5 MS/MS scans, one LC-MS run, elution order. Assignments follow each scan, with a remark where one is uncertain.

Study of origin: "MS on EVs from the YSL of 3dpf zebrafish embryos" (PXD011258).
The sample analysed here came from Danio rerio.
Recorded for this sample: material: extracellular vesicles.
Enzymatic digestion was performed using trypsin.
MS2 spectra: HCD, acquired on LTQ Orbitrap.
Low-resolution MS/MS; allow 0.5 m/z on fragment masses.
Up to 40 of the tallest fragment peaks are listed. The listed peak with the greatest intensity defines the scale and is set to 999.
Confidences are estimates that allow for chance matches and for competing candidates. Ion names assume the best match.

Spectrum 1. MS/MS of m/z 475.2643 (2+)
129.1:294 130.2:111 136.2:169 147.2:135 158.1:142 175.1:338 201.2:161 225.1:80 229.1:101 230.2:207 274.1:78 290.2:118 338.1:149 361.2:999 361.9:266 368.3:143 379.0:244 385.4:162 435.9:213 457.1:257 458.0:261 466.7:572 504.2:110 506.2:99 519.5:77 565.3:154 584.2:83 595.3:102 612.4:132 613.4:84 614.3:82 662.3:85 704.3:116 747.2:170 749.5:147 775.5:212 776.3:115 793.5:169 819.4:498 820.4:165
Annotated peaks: y1+ +R 175.1, y2+ +Y 338.1, y4+ +LN 565.3, y5++ +R 361.2, b2+ +LD 229.1, b5+ +RLN 612.4, b6+ +Y 775.5, y1-NH3+ 158.1, y4-H2O++ 274.1, y6-NH3+ 819.4, b5-NH3+ 595.3, a2+ 201.2, parent-H2O++ 466.7, imm. Y 136.2, b6+ M+1 776.3, y6-NH3+ M+1 820.4
Interpretation: LDRLNYR
P(correct): 0.55

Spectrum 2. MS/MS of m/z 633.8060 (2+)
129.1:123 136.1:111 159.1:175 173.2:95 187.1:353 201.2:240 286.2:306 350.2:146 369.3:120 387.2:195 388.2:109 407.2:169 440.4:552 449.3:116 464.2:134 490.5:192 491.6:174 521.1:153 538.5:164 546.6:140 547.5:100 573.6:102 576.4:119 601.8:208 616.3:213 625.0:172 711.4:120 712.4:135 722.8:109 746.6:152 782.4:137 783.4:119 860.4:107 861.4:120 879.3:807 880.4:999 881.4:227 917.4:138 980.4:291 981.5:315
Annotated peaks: y4+ 464.2, y5+ +G 521.1, y8+ +RMA 879.3, y8++ 440.4, y8-H2O+ 861.4, parent-H2O++ 625.0
Interpretation: KMQRMAGDSSR
P(correct): 0.40

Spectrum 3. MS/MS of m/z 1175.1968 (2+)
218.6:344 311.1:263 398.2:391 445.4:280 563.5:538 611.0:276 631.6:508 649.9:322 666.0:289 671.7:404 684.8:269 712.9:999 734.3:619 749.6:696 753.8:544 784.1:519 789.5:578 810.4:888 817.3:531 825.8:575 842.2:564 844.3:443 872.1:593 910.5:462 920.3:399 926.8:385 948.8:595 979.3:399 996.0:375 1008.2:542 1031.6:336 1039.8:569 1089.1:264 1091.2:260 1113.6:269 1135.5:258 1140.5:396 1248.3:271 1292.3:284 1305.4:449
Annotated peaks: none
Interpretation: no peptide assigned

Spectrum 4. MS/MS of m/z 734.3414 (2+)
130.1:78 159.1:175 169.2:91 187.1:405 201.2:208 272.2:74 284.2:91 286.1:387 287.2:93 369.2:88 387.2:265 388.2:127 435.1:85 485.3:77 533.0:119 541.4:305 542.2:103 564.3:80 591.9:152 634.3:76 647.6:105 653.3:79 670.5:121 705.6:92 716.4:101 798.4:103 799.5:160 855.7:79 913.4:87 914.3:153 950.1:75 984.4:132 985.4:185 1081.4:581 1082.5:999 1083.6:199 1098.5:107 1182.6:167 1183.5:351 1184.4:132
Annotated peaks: none
Interpretation: not identified

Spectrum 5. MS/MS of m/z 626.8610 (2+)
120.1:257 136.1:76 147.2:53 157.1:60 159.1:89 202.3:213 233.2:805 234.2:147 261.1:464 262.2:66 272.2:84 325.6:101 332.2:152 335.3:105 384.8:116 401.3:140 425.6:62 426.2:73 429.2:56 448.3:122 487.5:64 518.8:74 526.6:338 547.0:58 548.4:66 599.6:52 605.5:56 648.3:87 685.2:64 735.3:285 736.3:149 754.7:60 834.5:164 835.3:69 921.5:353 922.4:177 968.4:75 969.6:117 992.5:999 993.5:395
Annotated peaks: none
Interpretation: none found